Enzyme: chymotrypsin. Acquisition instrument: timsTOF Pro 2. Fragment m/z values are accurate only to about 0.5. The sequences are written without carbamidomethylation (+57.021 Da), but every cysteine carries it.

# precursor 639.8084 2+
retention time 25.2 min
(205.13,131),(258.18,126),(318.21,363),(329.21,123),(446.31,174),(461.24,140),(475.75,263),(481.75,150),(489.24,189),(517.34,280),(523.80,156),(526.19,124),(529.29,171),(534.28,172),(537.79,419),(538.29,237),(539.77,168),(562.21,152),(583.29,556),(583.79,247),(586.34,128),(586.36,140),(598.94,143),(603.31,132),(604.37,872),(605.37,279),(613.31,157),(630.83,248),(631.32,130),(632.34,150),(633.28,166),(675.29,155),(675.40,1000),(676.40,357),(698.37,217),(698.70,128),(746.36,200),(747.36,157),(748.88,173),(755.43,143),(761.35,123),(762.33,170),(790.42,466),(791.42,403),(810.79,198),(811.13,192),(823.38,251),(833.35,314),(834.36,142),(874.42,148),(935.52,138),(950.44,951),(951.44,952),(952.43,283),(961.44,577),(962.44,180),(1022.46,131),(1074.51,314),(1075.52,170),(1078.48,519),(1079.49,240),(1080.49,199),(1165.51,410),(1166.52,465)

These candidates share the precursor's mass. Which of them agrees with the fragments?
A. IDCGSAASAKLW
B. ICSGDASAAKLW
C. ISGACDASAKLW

C, peptide ISGACDASAKLW. Matches among the b and y ions: 16 for A, 14 for B and 22 for C.

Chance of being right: 99%
Peak identities: 205.13 -> y1+; 258.18 -> b3+; 318.21 -> y2+; 329.21 -> b4+; 446.31 -> y3+; 461.24 -> a5+; 475.75 -> y8++; 489.24 -> b5+; 517.34 -> y4+; 537.79 -> b11++; 539.77 -> y10++; 583.29 -> y11++; 586.36 -> y5-H2O+; 604.37 -> y5+; 605.37 -> y5+ 13C; 630.83 -> parent-H2O++; 675.29 -> b7+; 675.40 -> y6+; 676.40 -> y6+ 13C; 762.33 -> b8+; 790.42 -> y7+; 833.35 -> b9+; 834.36 -> b9+ 13C; 950.44 -> y8+; 961.44 -> b10+; 962.44 -> b10+ 13C; 1074.51 -> b11+; 1075.52 -> b11+ 13C; 1078.48 -> y10+; 1079.49 -> y10+ 13C; 1165.51 -> y11+